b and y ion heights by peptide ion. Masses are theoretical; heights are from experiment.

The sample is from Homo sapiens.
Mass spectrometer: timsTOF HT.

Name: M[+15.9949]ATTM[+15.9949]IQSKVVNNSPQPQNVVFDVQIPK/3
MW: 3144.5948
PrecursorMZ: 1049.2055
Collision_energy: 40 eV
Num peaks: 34
357.2496 21 y3
485.3082 34 y4
512.7437 40 b9^2
568.2106 56 b5
579.8295 52 y10^2
584.3766 53 y5
611.8121 47 b11^2
668.8336 31 b12^2
681.2946 37 b6
692.3852 100 y12^2
699.4036 43 y6
769.3711 52 b14^2
804.9409 42 y14^2
817.8975 27 b15^2
846.4720 36 y7
848.4568 34 y15^2
881.9268 72 b16^2
905.4783 58 y16^2
930.4531 75 b17^2
945.5404 44 y8
962.4998 22 y17^2
994.4824 37 b18^2
1044.6088 24 y9
1051.5039 90 b19^2
1101.0381 81 b20^2
1123.5486 27 b10
1158.6517 38 y10
1222.6171 23 b11
1224.1066 36 b22^2
1281.6200 40 b23^2
1336.6599 22 b12
1383.7631 40 y12
1451.7255 27 b26^2
1537.7349 24 b14

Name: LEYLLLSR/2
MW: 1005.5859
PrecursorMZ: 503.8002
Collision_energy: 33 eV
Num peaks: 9
243.1339 14 b2
262.1510 13 y2
375.2350 7 y3
406.1973 13 b3
488.3191 45 y4
519.2813 18 b4
601.4032 56 y5
764.4665 100 y6
893.5091 37 y7

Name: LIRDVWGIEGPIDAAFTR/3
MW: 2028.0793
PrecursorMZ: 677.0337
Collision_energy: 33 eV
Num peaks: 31
383.2765 29 b3
420.7400 36 b7^2
423.2350 24 y3
445.7402 17 y8^2
474.2509 36 y9^2
477.2820 29 b8^2
494.2722 69 y4
498.3035 13 b4
538.7722 37 y10^2
541.8033 30 b9^2
565.3093 100 y5
570.3140 27 b10^2
597.3719 11 b5
675.3824 23 b12^2
680.3362 30 y6
716.8646 32 y13^2
732.8959 44 b13^2
783.4512 22 b6
793.4203 93 y7
840.4727 75 b7
890.4730 62 y8
901.9628 30 y16^2
947.4945 38 y9
953.5567 63 b8
958.5049 33 y17^2
1076.5371 53 y10
1082.5994 83 b9
1139.6207 82 b10
1189.6212 21 y11
1246.6426 13 y12
1464.7845 22 b13

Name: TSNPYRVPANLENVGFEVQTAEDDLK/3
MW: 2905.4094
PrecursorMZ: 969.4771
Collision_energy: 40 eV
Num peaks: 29
260.1969 72 y2
490.2508 40 y4
563.2460 37 b5
607.3198 45 b11^2
619.2933 54 y5
671.8411 58 b12^2
676.3224 62 y12^2
690.3304 55 y6
719.3471 30 b6
725.8566 50 y13^2
728.8626 98 b13^2
778.3968 46 b14^2
791.3781 66 y7
806.9075 49 b15^2
818.4155 54 b7
880.4418 48 b16^2
919.4367 52 y8
944.9630 50 b17^2
986.5054 100 b9
994.4973 37 b18^2
1018.5051 75 y9
1058.5265 44 b19^2
1100.5483 29 b10
1144.5690 24 b21^2
1147.5477 35 y10
1294.6161 37 y11
1302.6506 75 y23^2
1342.6750 30 b12
1351.6376 62 y12

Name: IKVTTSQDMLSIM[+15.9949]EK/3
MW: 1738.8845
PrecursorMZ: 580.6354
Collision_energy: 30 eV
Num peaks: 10
341.2547 81 b3
423.1908 100 y3
437.2375 50 b8^2
536.2748 98 y4
623.3069 48 y5
736.3909 50 y6
867.4315 36 y7
873.4677 48 b8
982.4584 48 y8
1004.5081 68 b9